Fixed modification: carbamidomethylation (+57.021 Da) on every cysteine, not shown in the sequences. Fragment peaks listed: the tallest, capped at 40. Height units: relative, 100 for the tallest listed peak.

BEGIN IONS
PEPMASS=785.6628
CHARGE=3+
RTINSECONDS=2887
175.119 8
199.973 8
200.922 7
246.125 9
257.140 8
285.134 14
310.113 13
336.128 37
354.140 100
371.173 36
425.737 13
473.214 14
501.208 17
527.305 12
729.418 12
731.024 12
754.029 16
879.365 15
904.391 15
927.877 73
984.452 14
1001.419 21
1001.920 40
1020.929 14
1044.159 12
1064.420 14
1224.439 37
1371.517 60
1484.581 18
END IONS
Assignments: 527.305 [y4], 904.391 [y7 +GCC], 1064.420 [y8 +C], 1224.439 [y9 +C], 1371.517 [y10 +F], 1484.581 [y11 +I], 879.365 [y13(2+) +IC], 927.877 [y14(2+) +P], 1001.419 [y15(2+) +F], 354.140 [b3 +DTH], 501.208 [b4 +F], 984.452 [b8], 336.128 [b3-H2O], 473.214 [a4], 257.140 [int(HF-CO)], 285.134 [int(HF)], 371.173 [int(PIC)], 1001.920 [y15(2+) M+1]
Leading candidate: DTHFPICIFCCGCCHRSK
Confidence in the match: near certain, 99%
Other contenders: none close
Theoretical neutral mass: 2353.9635 Da; Error: +1.3 ppm; Source protein: Hepcidin (HAMP, P81172); Protein positions: 60-77; Taxon: Homo sapiens; Observed mass: 2353.967 Da; Order not shown by the fragments: D1-H3, I6-C7, G12-C14, H15-K18

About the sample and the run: Material from Homo sapiens was analysed. Recorded for this sample: material: urine; method: MStern blot, Q Exactive, 75 min gradient, DDA. The peptides result from digestion with trypsin. How were the ions fragmented? By HCD.